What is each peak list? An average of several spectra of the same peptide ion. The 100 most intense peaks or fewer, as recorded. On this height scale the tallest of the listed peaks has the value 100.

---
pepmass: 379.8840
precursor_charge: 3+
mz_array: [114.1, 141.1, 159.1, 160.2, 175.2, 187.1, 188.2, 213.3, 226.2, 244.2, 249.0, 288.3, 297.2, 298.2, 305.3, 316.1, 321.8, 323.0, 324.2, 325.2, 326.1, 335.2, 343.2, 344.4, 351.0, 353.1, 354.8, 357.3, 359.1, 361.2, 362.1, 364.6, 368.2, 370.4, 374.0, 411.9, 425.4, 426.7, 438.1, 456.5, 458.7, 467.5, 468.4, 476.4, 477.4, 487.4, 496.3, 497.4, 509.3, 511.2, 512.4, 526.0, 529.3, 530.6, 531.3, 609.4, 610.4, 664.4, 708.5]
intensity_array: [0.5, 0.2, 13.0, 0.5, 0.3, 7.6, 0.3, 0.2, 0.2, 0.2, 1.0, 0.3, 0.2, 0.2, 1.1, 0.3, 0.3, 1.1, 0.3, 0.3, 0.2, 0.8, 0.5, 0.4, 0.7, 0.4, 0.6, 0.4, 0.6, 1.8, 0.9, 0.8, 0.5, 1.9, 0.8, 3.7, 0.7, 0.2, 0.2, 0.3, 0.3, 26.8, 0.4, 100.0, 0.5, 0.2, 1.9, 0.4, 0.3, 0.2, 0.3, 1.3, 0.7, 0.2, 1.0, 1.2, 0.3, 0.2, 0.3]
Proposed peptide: SVENVIAHLR (99%)
Modified residues: none | Formula: C49H84N16O15 | Explained intensity: 83% | From protein: Pyridoxal reductase (plr1, O14295) | Location: 103-112 | Species: Schizosaccharomyces pombe | Order not shown by the fragments: S1-V2, N4-R10
Identified fragments: 411.9 (y7++); 476.4 (y8++); 187.1 (b2); 467.5 (y8-H2O++); 159.1 (a2)

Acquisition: The biological source of the sample is Schizosaccharomyces pombe. The spectra were recorded with CID fragmentation. Low-resolution MS/MS; allow 0.5 m/z on fragment masses.